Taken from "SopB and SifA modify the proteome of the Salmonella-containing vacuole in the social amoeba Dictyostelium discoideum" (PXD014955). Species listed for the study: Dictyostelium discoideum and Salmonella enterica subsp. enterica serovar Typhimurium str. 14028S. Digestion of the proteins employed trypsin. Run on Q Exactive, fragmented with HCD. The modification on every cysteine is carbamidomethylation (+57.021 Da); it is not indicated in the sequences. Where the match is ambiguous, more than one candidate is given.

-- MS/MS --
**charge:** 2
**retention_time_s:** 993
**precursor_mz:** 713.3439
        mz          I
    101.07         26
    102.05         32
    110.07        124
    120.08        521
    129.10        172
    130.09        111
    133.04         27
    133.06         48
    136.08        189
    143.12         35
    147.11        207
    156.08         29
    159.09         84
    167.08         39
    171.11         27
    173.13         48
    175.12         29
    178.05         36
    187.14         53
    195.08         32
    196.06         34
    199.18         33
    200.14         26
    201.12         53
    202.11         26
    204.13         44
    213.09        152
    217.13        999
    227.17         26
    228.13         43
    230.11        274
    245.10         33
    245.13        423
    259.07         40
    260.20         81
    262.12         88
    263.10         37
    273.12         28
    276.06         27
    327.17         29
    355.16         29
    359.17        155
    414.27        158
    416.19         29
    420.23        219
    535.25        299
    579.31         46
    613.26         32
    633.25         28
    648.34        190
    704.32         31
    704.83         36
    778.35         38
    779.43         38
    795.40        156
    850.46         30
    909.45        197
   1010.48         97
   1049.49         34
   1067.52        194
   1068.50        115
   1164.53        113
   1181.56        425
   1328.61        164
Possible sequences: {"PFNGTNFIDCLK": "99%"}
Modified residues: only the fixed ones | Chemical formula: C64H96N16O19S | Calculated mass: 1424.6758 Da | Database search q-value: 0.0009 | Organism: Dictyostelium discoideum | Observed mass: 1424.673 Da | Specificity: one end was not made by the enzyme
Fragment matches: 147.11 y1, 260.20 y2, 420.23 y3, 535.25 y4, 648.34 y5, 795.40 y6, 909.45 y7, 1067.52 y9, 1181.56 y10, 1328.61 y11, 245.13 b2, 359.17 b3, 416.19 b4, 778.35 b7, 129.10 y1-H2O, 130.09 y1-NH3, 1049.49 y9-H2O, 1164.53 y10-NH3, 217.13 a2, 704.83 precursor-NH3 2+, 262.12 internal FN, 273.12 internal NGT, 276.06 internal DC, 120.08 Imm-F, 133.04 Imm-C(cam)